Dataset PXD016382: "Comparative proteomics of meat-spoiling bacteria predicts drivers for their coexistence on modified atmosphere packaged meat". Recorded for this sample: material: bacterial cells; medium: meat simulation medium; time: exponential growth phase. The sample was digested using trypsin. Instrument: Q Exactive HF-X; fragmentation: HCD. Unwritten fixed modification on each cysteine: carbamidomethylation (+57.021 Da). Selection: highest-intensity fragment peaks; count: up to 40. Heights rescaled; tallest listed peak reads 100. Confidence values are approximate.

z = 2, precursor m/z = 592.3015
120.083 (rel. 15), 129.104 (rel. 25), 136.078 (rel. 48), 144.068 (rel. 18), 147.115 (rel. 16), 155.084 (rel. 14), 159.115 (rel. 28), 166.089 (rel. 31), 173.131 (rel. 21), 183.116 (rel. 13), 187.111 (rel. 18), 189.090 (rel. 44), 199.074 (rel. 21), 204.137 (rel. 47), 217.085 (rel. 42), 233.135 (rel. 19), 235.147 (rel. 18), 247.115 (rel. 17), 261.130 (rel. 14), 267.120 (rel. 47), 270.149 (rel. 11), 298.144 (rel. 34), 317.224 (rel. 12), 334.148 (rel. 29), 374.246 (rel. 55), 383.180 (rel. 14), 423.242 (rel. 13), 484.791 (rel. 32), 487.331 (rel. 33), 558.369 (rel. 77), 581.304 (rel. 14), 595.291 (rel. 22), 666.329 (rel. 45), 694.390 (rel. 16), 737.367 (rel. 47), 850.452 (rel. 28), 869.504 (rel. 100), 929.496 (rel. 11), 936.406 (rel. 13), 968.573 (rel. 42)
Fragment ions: 423.242 -> y3 +TFR; 595.291 -> y5 +GD; 666.329 -> y6 +A; 737.367 -> y7 +A; 850.452 -> y8 +L; 187.111 -> b2 +SV; 334.148 -> b3 +M[+15.9949]; 270.149 -> b3-CH4SO; 159.115 -> a2; 120.083 -> imm. F
Peptide matches: {"SVM[+15.9949]LAAGDTFR": "very strong"}
Modified residues: oxidation on M3 | From protein: Signal recognition particle receptor FtsY (ftsY, A0A1D2KXM9) | Location: 150-160 | Precursor neutral mass: 1182.588 Da | Order not fixed by the main ion series: S1-V2, G7-D8, T9-R11